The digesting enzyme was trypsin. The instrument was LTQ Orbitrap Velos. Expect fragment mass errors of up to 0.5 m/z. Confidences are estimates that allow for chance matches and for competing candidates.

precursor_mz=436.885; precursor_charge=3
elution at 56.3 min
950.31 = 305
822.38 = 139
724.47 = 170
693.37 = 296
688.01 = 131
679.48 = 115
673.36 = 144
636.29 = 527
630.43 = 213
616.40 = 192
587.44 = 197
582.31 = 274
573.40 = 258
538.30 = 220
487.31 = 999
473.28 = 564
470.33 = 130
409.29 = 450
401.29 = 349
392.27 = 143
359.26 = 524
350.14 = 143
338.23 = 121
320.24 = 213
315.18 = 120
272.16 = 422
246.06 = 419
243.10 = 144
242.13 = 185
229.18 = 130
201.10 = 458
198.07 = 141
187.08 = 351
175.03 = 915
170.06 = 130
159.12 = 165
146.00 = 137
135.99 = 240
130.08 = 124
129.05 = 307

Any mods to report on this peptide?
Negative.

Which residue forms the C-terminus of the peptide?
Arginine (R).

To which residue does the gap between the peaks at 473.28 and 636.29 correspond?
It works out to 163.01, which fits tyrosine (Y) (residue mass 163.06).

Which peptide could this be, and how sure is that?
  HATYYGEQLAR (confidence 99%)

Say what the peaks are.
mz,ion
135.99,imm. Y
175.03,y1
229.18,y2-NH3
246.06,y2
338.23,b6-H2O(2+)
359.26,y3
470.33,y4-NH3
473.28,b4
487.31,y4
616.40,y5
636.29,b5
673.36,y6
693.37,b6
822.38,b7
950.31,b8